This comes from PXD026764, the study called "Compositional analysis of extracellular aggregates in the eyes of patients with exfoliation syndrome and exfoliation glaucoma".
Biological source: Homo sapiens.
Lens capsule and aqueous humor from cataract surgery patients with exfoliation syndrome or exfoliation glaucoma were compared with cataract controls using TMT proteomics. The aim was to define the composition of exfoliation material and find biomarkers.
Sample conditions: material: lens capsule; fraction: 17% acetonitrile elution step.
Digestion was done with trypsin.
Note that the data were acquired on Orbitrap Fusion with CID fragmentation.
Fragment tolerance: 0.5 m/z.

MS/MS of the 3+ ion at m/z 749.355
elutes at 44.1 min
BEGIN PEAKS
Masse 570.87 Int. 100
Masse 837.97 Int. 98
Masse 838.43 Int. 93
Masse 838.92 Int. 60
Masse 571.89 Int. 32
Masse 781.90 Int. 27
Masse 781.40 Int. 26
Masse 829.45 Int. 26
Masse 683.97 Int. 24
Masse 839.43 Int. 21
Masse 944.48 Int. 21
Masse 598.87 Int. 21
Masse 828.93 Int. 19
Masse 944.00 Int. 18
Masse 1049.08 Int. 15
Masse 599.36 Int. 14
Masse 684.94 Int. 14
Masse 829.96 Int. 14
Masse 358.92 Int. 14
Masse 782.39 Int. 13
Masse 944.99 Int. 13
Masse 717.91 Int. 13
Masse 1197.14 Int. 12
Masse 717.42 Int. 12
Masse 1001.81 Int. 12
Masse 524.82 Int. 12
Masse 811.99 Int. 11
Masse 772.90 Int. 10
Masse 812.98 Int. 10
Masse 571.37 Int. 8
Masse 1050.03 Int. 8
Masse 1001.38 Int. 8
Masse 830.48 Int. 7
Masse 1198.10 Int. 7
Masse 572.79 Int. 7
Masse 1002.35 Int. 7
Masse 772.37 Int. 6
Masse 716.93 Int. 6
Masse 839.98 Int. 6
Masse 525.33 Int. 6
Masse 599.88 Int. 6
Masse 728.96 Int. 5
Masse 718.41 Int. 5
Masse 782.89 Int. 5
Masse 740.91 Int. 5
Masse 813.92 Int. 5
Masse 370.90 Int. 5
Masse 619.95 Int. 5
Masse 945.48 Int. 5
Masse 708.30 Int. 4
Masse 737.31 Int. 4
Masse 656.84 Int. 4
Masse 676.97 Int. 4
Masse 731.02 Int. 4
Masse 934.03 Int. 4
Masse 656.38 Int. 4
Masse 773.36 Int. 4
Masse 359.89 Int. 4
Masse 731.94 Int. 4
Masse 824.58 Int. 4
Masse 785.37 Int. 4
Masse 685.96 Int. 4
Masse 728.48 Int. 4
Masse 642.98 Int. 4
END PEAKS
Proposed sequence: K[+229.1629]FDGPC[+57.0215]DPC[+57.0215]QGALPDPSR
Assignment confidence: fairly confident, 90%
Modifications: a TMT 6/10/11-plex tag on K1, carbamidomethylation on C6 and carbamidomethylation on C9; Chemical formula: C92[13C]4H149N26[15N]O31S2; Bonds covered: 8 of 17; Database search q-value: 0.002; Taxon: Homo sapiens; Observed mass: 2245.043 Da; Residues whose order the peaks leave open: K1-D3, P5-C6, P8-Q10, G11-A12, P14-D15, P16-R18
Peak assignments:
- 570.87: y5
- 837.97: b13^2
- 781.90: b12^2
- 683.97: y6
- 598.87: y11^2
- 944.00: b15^2
- 1049.08: b7
- 358.92: y3
- 717.91: b10^2
- 1197.14: y11
- 524.82: b7^2
- 811.99: y8
- 772.90: b12-H2O^2 or b12-NH3^2
- 1050.03: b7 isotope
- 1198.10: y11 isotope
- 619.95: b3
- 676.97: b4
- 934.03: b6
- 656.38: y12^2
- 359.89: y3 isotope